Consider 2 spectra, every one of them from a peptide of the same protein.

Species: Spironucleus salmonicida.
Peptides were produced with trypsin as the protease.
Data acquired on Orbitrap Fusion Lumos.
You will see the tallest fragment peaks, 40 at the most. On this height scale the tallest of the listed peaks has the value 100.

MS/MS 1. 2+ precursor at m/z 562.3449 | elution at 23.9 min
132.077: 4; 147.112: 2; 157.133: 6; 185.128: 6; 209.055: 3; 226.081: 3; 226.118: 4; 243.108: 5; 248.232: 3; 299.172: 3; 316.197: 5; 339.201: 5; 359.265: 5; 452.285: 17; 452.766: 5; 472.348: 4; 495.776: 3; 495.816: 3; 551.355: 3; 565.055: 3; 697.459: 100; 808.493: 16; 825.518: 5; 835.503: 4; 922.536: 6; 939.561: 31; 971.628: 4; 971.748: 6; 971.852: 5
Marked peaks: 697.459 y6 | 939.561 y8 | 452.285 PQIL internal | 808.493 y7-NH3 | 185.128 b2 | 157.133 a2 | 922.536 y8-NH3 | 339.201 PQI internal | 825.518 y7 | 243.108 NQ internal | 359.265 y3 | 472.348 y4 | 226.118 QP internal | 551.355 PQILV internal | 299.172 b3 | 147.112 y1
First choice: ALNQPQILVK
Certainty: very strong
Alternatives: n/a

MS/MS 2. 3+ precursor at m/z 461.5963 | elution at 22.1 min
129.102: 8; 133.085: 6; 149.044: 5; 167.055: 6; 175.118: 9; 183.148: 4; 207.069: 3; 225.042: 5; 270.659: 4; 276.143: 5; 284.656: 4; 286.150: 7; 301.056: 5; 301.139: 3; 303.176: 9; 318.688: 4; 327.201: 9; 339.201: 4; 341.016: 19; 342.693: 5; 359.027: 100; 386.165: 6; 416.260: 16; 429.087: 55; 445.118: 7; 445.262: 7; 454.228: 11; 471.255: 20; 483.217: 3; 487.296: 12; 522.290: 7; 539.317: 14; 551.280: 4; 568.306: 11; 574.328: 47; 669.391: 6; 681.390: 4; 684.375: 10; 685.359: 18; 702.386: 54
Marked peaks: 702.386 y6 | 574.328 y5 | 471.255 b4 | 685.359 y6-NH3 | 416.260 y3 | 487.296 y4 | 454.228 b4-NH3 | 568.306 b5 | 684.375 y6-H2O | 175.118 y1 | 303.176 y2 | 286.150 y2-NH3 | 276.143 b5-NH3++ | 342.693 y6-H2O++ | 284.656 b5++ | 681.390 b6 | 339.201 b3-H2O | 551.280 b5-NH3
First choice: LKDNPLQSAIQR
Certainty: very strong
Alternatives: n/a

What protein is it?
Uncharacterized protein (SS50377_12940, V6LRU9).

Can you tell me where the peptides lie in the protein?
LKDNPLQSAIQR (92-103), ALNQPQILVK (603-612).

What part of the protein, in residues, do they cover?
Covered residues: 22/824 (3%).